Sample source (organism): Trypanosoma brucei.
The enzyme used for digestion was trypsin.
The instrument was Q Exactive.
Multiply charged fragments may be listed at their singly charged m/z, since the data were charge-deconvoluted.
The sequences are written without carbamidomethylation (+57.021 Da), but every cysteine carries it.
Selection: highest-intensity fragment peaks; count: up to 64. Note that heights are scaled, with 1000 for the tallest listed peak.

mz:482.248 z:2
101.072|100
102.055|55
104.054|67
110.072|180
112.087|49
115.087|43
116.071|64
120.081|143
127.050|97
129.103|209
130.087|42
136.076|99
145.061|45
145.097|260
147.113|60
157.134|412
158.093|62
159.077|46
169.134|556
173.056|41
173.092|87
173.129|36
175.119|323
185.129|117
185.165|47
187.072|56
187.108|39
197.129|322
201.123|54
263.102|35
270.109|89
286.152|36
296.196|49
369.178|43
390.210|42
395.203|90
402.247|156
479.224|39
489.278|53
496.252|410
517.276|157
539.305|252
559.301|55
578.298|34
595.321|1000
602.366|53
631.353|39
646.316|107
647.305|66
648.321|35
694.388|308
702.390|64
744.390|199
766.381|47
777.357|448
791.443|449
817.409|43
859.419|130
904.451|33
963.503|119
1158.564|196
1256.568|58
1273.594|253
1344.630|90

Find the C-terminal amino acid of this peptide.
Arginine (R).

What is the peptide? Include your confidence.
GDPVVTGYR, probability 99%

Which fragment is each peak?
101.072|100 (none)
102.055|55 (none)
104.054|67 (none)
110.072|180 (none)
112.087|49 (Imm-R-NH3)
115.087|43 (none)
116.071|64 (none)
120.081|143 (none)
127.050|97 (none)
129.103|209 (none)
130.087|42 (none)
136.076|99 (Imm-Y)
145.061|45 (a2)
145.097|260 (none)
147.113|60 (none)
157.134|412 (none)
158.093|62 (y1-NH3)
159.077|46 (none)
169.134|556 (none)
173.056|41 (b2)
173.092|87 (none)
173.129|36 (none)
175.119|323 (y1)
185.129|117 (none)
185.165|47 (none)
187.072|56 (none)
187.108|39 (none)
197.129|322 (none)
201.123|54 (none)
263.102|35 (none)
270.109|89 (b3)
286.152|36 (none)
296.196|49 (int PVV)
369.178|43 (b4)
390.210|42 (none)
395.203|90 (y3)
402.247|156 (none)
479.224|39 (y4-NH3)
489.278|53 (none)
496.252|410 (y4)
517.276|157 (none)
539.305|252 (none)
559.301|55 (none)
578.298|34 (y5-NH3)
595.321|1000 (y5)
602.366|53 (none)
631.353|39 (none)
646.316|107 (none)
647.305|66 (none)
648.321|35 (none)
694.388|308 (y6)
702.390|64 (none)
744.390|199 (none)
766.381|47 (none)
777.357|448 (none)
791.443|449 (y7)
817.409|43 (none)
859.419|130 (none)
904.451|33 (none)
963.503|119 (none)
1158.564|196 (none)
1256.568|58 (none)
1273.594|253 (none)
1344.630|90 (none)

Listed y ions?
y1, y3, y4, y5, y6 and y7.

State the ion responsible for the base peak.
m/z 595.321 is assigned as y5, that is, the last 5 residues (VTGYR), charge 1+.

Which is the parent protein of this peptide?
pyruvate dehydrogenase (acetyl-transferring) (Tb10.389.0890, Q388X3), residues 97 to 105.